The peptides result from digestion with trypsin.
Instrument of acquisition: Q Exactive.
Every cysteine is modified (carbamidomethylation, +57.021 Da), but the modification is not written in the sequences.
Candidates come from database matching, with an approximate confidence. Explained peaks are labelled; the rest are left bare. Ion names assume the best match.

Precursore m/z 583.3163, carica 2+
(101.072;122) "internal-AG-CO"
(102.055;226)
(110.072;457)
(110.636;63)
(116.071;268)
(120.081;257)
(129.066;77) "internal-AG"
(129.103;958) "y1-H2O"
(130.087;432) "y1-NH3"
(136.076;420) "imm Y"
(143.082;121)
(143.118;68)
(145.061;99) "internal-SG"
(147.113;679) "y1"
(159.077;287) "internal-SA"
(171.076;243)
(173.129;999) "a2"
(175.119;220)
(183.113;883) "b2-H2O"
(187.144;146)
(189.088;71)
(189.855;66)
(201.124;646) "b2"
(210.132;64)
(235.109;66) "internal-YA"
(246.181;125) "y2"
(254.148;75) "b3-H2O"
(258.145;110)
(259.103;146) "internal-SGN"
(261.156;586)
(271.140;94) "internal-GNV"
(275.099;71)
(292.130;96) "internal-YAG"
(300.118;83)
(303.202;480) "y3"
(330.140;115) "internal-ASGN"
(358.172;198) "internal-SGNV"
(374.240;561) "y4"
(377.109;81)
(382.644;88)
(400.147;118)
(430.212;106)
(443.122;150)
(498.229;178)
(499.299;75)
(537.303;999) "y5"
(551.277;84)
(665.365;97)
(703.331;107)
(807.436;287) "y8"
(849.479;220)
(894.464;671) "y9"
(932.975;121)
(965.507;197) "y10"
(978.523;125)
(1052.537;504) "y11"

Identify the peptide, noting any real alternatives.
ISASGNVYAGVK, 99%